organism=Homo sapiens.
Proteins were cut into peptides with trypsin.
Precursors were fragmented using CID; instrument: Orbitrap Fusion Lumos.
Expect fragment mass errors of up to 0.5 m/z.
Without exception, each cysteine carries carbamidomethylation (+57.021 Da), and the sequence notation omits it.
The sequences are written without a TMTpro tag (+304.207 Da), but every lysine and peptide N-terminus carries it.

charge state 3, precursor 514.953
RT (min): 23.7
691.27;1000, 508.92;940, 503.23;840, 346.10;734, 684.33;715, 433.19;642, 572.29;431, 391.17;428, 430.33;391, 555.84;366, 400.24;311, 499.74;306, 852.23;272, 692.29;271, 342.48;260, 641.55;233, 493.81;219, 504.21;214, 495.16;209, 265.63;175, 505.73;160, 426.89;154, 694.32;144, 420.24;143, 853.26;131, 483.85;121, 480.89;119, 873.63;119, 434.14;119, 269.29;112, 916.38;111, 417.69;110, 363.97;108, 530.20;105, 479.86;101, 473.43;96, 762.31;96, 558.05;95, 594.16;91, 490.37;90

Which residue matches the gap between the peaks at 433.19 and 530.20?
Taking the difference yields 97.01, in agreement with proline (P), residue mass 97.05.

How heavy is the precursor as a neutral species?
Evaluating 3 × (m/z − 1.00728) gives 1541.837 Da.

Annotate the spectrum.
y3 +PQR (400.24) | y4++ +H (269.29) | y5 +G (594.16) | y6 +P (691.27) | y6++ (346.10) | y7 +A (762.31) | y8++ +P (430.33) | y9 +G (916.38) | y11++ +PP (555.84) | b2 +GA (433.19) | b3 +P (530.20) | b5 +PG (684.33) | b6++ +P (391.17) | b7++ +A (426.89) | b10++ +PGH (572.29) | b7-H2O++ (417.69) | precursor-H2O+++ (508.92) | b2 iso1 (434.14) | y6 iso1 (692.29)

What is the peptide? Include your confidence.
GAPPGPAPGHPQR [secure]

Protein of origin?
Butyrophilin-like protein 9 (BTNL9, Q6UXG8), residues 354 to 366.

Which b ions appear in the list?
b2, b3, b5, b6, b7 and b10.

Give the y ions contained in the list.
y3, y4, y5, y6, y7, y8, y9 and y11.